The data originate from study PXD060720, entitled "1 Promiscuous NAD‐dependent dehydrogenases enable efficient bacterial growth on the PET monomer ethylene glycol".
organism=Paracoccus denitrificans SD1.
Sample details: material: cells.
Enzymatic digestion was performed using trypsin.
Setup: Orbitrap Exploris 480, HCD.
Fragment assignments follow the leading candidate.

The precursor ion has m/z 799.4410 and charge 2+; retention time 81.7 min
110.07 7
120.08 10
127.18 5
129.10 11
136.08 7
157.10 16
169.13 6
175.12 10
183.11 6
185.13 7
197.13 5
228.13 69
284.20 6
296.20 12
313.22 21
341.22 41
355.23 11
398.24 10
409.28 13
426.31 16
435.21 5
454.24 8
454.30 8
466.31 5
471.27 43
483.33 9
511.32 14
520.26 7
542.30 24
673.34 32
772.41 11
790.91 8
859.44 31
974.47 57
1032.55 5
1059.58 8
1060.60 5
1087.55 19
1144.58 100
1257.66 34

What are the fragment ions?
1144.58 → y11
228.13 → b3
974.47 → y9
471.27 → y4
341.22 → b4
1257.66 → y12
673.34 → y6
859.44 → y8
542.30 → y5
313.22 → a4
1087.55 → y10
426.31 → a5
157.10 → b2
511.32 → b6
772.41 → y7
355.23 → int. ALLG
129.10 → a2
175.12 → y1
483.33 → a6
454.30 → b5
454.24 → y4-NH3
185.13 → int. AL
284.20 → int. VAL

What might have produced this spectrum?
GVALLGIDSVMAPQAR [confident, 99%]